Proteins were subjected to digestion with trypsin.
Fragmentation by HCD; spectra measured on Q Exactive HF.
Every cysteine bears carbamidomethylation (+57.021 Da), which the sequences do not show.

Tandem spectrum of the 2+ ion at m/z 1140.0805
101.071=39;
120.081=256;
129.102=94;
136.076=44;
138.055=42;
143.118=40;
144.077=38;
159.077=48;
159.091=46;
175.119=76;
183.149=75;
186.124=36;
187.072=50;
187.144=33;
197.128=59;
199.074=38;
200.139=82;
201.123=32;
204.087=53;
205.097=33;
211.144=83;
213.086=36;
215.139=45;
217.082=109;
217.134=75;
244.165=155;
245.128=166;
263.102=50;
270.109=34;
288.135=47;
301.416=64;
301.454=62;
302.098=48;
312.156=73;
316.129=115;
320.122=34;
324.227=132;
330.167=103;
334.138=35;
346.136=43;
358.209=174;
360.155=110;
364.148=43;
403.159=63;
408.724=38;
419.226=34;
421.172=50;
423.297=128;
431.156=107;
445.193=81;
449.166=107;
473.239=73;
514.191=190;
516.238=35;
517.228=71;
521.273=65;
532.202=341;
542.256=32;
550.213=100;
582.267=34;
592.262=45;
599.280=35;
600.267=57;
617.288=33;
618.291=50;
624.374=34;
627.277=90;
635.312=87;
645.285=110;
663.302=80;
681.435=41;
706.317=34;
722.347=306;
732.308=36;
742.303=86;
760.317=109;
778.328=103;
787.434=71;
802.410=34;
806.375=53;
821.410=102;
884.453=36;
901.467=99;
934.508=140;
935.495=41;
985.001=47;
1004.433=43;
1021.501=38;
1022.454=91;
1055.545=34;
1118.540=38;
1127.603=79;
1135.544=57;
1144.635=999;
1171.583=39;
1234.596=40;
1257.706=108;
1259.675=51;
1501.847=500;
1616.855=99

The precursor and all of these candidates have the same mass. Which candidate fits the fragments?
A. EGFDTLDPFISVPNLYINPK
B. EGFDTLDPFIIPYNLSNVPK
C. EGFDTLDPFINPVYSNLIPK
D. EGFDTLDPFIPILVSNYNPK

(D)
Matched b and y ions per candidate: 14 for A, 14 for B, 13 for C and 19 for D.

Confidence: 0.99
Assigned peaks:
120.08,immonium F
129.10,y(1)-H2O
136.08,immonium Y
159.08,a(2)
183.15,int IP-CO
187.07,b(2)
187.14,int TL-CO
197.13,int TL-H2O
205.10,int GF
211.14,int IP
213.09,int DP
215.14,int TL
217.08,int DT
217.13,int PF-CO
244.17,y(2)
245.13,int PF
263.10,int FD
312.16,int DTL-H2O
316.13,b(3)-H2O
320.12,int GFD
324.23,int IPI
330.17,int DTL
334.14,b(3)
358.21,y(3)
360.16,int DPF
364.15,int FDT
421.17,a(4)
423.30,int PILV
431.16,b(4)-H2O
445.19,int DTLD
449.17,b(4)
473.24,int LDPF
521.27,y(4)
532.20,b(5)-H2O
550.21,b(5)
618.29,y(5)-NH3
624.37,int PILVSN
635.31,y(5)
645.29,b(6)-H2O
663.30,b(6)
681.44,int PFIPIL
722.35,y(6)
760.32,b(7)-H2O
778.33,b(7)
821.41,y(7)
934.51,y(8)
1004.43,b(9)-H2O
1022.45,b(9)
1127.60,y(10)-NH3
1135.54,b(10)
1144.64,y(10)
1257.71,y(11)
1501.85,y(13)
1616.86,y(14)